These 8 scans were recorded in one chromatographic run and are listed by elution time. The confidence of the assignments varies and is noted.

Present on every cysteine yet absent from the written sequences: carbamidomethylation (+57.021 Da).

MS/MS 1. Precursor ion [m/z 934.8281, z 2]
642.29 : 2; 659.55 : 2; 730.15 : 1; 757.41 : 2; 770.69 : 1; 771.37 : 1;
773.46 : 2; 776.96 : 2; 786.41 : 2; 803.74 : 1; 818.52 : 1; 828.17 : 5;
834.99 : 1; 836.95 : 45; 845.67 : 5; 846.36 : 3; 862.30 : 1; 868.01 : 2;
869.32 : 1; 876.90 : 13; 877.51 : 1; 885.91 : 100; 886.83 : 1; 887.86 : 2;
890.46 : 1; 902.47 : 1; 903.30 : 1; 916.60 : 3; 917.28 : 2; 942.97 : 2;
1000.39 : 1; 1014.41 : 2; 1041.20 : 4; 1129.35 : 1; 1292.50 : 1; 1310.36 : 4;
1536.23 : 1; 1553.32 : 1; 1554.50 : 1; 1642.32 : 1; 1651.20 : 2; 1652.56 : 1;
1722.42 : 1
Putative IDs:
- AEEGGES[Phospho]EGDAS[Phospho]EKDAK 99%
Precursor mass error: +1.0 ppm | Intensity explained: 48% | Cleavages seen: 1 of 16 | From protein: 17S U2 SnRNP complex component HTATSF1 (Htatsf1, Q8BGC0) | Protein positions: 435-451 | Species: Mus musculus
Peak identities: 1041.20 (b10), 642.29 (b7-H3PO4), 1310.36 (b13-H3PO4), 885.91 (precursor-H3PO4^2)

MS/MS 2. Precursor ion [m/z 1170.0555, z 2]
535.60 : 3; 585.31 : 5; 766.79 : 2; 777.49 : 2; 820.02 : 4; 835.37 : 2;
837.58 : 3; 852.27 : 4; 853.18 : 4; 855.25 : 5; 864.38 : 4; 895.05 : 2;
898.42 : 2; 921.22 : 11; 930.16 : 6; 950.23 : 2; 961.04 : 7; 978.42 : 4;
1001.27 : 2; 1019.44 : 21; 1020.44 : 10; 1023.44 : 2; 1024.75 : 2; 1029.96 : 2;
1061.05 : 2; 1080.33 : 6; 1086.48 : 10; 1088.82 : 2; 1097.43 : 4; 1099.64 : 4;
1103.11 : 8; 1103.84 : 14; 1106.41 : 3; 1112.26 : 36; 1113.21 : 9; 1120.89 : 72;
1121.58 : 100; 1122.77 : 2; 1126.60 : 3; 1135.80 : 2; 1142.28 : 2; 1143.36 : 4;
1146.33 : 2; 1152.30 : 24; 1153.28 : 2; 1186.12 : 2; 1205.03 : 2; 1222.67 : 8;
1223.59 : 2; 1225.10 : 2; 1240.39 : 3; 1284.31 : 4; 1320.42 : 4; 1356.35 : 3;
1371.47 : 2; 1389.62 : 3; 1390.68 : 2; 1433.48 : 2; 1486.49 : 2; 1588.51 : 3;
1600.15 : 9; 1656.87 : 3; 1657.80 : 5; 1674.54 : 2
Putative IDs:
- S[Phospho]SEDLAGPLPSSVPSSTTSSKPK 80%
- SS[Phospho]EDLAGPLPSSVPSSTTSSKPK 15%
From protein: SH2B adapter protein 1 (Sh2b1, Q91ZM2) | Protein positions: 126-148 | Species: Mus musculus
Peak identities under the best match: 835.37 (y8), 1019.44 (y10 +PS), 1656.87 (y17), 864.38 (y18^2 +A), 921.22 (y19^2 +L), 978.42 (y20^2 +D), 1086.48 (y22^2 +SE), 950.23 (b9), 1320.42 (b13), 585.31 (b6-H3PO4), 852.27 (b9-H3PO4), 1222.67 (b13-H3PO4), 1486.49 (b15-H2O), 1674.54 (b17-H2O), 1106.41 (a11), 1120.89 (precursor-H3PO4^2), 1020.44 (y10+i), 1223.59 (b13-H3PO4+i)

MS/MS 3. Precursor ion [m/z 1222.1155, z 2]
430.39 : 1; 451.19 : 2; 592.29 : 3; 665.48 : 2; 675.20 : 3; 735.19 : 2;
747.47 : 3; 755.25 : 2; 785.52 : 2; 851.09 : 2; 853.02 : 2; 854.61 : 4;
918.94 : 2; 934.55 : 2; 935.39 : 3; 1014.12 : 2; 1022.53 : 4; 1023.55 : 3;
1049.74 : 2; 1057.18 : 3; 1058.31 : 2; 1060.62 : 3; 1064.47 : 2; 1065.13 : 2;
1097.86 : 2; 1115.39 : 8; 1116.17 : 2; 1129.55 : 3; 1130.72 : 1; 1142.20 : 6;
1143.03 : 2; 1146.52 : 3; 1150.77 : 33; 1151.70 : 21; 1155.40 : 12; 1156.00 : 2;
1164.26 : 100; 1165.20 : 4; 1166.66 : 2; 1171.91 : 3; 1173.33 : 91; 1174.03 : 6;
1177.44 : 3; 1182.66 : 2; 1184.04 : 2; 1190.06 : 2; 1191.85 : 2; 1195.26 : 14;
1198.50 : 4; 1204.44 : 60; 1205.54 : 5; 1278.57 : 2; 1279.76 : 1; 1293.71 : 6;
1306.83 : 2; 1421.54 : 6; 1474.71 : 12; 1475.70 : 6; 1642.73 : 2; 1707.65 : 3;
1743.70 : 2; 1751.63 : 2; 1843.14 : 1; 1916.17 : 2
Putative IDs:
- LTTTGQVTS[Phospho]PVKGASFITSTNPR 90%
- LTTTGQVT[Phospho]SPVKGASFITSTNPR 5%
Precursor mass error: +0.4 ppm | Intensity explained: 44% | Cleavages seen: 8 of 22 | From protein: DNA ligase 3 (Lig3, P97386) | Protein positions: 203-225 | Species: Mus musculus
Peak identities under the best match: 675.20 (y6), 935.39 (y8 +FI), 1022.53 (y9 +S), 1150.77 (y11 +GA), 1278.57 (y12 +K), 1474.71 (y14 +PV), 1014.12 (y19^2), 1115.39 (y21^2 +TT), 1293.71 (b12), 1421.54 (b14 +GA), 1195.26 (b12-H3PO4), 1173.33 (precursor-H3PO4^2), 1023.55 (y9+i), 1151.70 (y11+i), 1279.76 (y12+i), 1475.70 (y14+i)

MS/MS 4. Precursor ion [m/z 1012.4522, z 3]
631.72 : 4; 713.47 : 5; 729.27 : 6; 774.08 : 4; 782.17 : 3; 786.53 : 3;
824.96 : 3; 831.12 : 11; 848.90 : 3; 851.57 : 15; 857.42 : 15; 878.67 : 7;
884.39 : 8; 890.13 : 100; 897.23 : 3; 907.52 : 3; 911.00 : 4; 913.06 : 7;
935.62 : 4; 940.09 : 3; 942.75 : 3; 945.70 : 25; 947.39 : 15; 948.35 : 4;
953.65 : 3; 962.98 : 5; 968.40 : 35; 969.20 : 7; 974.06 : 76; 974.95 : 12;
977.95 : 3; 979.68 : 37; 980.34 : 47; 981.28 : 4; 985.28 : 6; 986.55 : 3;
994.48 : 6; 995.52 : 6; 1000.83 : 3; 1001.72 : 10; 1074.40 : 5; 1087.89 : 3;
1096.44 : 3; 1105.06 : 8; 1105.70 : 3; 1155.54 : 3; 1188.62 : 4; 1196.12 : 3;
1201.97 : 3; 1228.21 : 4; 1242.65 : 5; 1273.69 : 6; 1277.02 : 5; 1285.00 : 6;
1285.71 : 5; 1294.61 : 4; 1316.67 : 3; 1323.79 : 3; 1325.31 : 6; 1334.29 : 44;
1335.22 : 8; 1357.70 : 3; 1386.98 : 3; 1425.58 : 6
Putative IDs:
- NSS[Phospho]PPPS[Phospho]PNKNNNAVDSGIHLTIEMNK 75%
- NS[Phospho]SPPPS[Phospho]PNKNNNAVDSGIHLTIEMNK 20%
From protein: Plasma membrane calcium-transporting ATPase 1 (Atp2b1, G5E829) | Protein positions: 1176-1202 | Species: Mus musculus
Peak identities under the best match: 1155.54 (y10), 1242.65 (y11 +S), 1357.70 (y12 +D), 878.67 (y16^2), 935.62 (y17^2 +N), 1105.06 (y20^2 +PNK), 1334.29 (y24^2), 890.13 (y24^3), 945.70 (y25^3 +S[Phospho]), 851.57 (y23-H2O^3), 831.12 (b15-H2O^2), 1273.69 (b24-H3PO4^2), 857.42 (y23^3 or y24-H3PO4^3), 968.40 (y8-NH3 or y26-H2O^3), 979.68 (precursor-H3PO4^3)

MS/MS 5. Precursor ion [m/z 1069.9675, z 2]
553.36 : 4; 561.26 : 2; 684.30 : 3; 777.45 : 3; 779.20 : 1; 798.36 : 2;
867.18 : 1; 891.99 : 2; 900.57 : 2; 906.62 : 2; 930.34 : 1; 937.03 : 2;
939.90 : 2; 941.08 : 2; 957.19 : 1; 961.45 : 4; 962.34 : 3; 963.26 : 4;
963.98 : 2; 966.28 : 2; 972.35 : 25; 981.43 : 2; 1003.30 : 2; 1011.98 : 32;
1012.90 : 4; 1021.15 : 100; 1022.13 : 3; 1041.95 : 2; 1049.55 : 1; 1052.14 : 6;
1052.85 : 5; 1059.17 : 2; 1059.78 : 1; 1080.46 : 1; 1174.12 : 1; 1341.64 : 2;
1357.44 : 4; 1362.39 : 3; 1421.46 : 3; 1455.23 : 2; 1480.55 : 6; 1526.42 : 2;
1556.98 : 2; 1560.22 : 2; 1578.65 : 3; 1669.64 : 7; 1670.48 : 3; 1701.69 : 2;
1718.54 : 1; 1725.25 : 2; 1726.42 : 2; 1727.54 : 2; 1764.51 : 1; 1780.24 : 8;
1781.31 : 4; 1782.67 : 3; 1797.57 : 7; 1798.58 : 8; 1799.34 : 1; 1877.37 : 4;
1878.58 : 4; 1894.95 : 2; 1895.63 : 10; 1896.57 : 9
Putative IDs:
- KIVETINS[Phospho]DS[Phospho]DSEFGIPK 95%
Precursor mass error: -0.8 ppm | Intensity explained: 53% | Cleavages seen: 8 of 17 | From protein: DNA topoisomerase 2-beta (Top2b, Q64511) | Protein positions: 1502-1519 | Species: Mus musculus
Peak identities: 561.26 (y5), 777.45 (y7 +SE), 1341.64 (y11), 1669.64 (y14 +TIN), 684.30 (b6), 1080.46 (b9 +NS[Phospho]D), 1362.39 (b11 +S[Phospho]D), 1578.65 (b13 +SE), 1782.67 (b15 +FG), 1895.63 (b16 +I), 961.45 (y9-H3PO4), 1357.44 (y12-H3PO4), 553.36 (b5-H2O), 1480.55 (b13-H3PO4), 1797.57 (b16-H3PO4), 1894.95 (b17-H3PO4), 1421.46 (a12), 1021.15 (precursor-H3PO4^2), 962.34 (y9-H3PO4+i), 1670.48 (y14+i), 1896.57 (b16+i)

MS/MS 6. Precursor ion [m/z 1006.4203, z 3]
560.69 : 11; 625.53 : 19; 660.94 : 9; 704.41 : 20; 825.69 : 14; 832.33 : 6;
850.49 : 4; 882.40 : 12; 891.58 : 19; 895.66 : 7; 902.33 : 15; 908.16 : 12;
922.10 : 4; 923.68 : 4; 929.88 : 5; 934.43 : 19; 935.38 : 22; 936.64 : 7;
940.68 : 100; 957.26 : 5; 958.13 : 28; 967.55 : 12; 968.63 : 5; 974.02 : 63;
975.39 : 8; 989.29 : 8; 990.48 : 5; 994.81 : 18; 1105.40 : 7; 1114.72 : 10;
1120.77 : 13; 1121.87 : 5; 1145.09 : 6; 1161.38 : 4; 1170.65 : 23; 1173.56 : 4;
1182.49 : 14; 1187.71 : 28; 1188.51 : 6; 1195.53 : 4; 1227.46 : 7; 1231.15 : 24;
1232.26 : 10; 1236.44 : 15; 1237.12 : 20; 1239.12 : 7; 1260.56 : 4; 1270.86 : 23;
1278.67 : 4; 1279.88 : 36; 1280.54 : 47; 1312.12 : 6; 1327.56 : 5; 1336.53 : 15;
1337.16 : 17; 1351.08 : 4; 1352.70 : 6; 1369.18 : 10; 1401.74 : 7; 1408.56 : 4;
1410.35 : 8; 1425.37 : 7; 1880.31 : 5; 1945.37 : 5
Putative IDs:
- VVFLSDES[Phospho]S[Phospho]EDELSAEMTEEETPKR 80%
- VVFLS[Phospho]DES[Phospho]SEDELSAEMTEEETPKR 5%
- VVFLS[Phospho]DESS[Phospho]EDELSAEMTEEETPKR 5%
From protein: Condensin complex subunit 1 (Ncapd2, Q8K2Z4) | Protein positions: 1354-1378 | Species: Mus musculus
Peak identities under the best match: 560.69 (y9^2), 625.53 (y10^2 +E), 660.94 (y11^2 +A), 704.41 (y12^2 +S), 825.69 (y14^2 +EL), 1114.72 (y18^2), 1236.44 (y20^2 +DE), 1279.88 (y21^2 +S), 1336.53 (y22^2 +L), 891.58 (y22^3), 957.26 (b8), 1105.40 (y18-H2O^2), 1187.71 (y20-H3PO4^2), 1227.46 (y20-H2O^2), 1231.15 (y21-H3PO4^2), 1327.56 (y22-H2O^2), 967.55 (y24-H2O^3), 1260.56 (b22-H3PO4^2), 940.68 (y23^3 or b16-H2O^2), 1120.77 (y9 or b19-H2O^2), 974.02 (precursor-H3PO4^3)

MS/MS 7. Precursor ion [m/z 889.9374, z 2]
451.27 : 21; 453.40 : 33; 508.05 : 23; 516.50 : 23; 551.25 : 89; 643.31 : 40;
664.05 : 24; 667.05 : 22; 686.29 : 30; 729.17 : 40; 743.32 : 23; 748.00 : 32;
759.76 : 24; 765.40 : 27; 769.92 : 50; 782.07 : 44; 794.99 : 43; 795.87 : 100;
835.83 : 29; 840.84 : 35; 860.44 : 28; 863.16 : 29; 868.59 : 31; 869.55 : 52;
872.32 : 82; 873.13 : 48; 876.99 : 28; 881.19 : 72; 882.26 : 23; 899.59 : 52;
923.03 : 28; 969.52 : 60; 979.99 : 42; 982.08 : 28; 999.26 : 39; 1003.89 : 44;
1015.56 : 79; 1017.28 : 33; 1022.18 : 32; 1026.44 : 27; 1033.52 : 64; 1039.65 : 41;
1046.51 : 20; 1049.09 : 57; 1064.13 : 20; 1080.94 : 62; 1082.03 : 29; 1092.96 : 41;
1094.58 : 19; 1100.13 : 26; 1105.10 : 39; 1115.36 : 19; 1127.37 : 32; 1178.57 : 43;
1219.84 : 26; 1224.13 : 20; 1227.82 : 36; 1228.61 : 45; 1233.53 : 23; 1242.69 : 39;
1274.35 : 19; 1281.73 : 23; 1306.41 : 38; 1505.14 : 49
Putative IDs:
- [Gln->pyro-Glu]-QLQALMDESTQYLQK 55%
- other 45%
Peak identities: 551.25 (y4), 1242.69 (y10), 999.26 (b9), 1228.61 (b11 +TQ), 1094.58 (y9-NH3), 765.40 (b7-H2O), 881.19 (precursor-H2O^2)

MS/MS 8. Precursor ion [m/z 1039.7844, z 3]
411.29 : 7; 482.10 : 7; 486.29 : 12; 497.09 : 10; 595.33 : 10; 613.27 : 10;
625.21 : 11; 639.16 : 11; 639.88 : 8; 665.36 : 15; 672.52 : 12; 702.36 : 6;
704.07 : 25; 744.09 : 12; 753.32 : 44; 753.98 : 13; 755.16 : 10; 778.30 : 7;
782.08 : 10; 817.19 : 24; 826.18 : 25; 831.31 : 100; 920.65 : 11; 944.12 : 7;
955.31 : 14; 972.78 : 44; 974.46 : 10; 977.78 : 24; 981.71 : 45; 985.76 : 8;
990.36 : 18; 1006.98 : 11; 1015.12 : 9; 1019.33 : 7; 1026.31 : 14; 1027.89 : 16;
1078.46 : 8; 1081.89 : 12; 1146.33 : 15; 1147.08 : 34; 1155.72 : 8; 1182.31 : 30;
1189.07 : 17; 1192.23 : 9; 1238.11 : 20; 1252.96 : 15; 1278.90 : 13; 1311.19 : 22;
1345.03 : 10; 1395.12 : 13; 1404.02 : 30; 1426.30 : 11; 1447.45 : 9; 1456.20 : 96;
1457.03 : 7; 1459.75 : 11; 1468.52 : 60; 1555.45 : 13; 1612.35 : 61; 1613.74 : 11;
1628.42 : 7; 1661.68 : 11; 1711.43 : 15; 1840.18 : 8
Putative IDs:
- EDLAALEKDYEEVGVDSVEAEAEEGEEY 99%
Precursor mass error: -1.4 ppm | Intensity explained: 64% | Cleavages seen: 15 of 27
Peak identities: 497.09 (y4), 826.18 (y7 +AEE), 955.31 (y8 +E), 1026.31 (y9 +A), 1456.20 (y13), 1555.45 (y14 +V), 1612.35 (y15 +G), 1711.43 (y16 +V), 1252.96 (y22^2), 1345.03 (y24^2 +AL), 613.27 (b6), 639.16 (b11^2), 704.07 (b12^2 +E), 753.32 (b13^2 +V), 782.08 (b14^2 +G), 1661.68 (b15 +V), 831.31 (b15^2), 981.71 (b18^2 +DSV), 1081.89 (b20^2 +EA), 1146.33 (b21^2 +E), 1182.31 (b22^2 +A), 1311.19 (b24^2 +EE), 1404.02 (b26^2 +GE), 1468.52 (b27^2 +E), 482.10 (b5-H2O), 972.78 (b18-H2O^2), 1395.12 (b26-H2O^2), 1457.03 (y13+i)

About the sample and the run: This sample is of Mus musculus origin. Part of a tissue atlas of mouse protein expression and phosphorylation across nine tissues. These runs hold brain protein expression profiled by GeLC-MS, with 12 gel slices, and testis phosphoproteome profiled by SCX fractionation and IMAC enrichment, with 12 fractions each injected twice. Sample conditions: run type: fraction series; material: testis; extract: phosphopeptides, SCX-IMAC enrichment; fraction: 7. For digestion, trypsin was used. Precursors were fragmented using CID; instrument: LTQ Orbitrap. Low-resolution MS/MS; allow 0.5 m/z on fragment masses.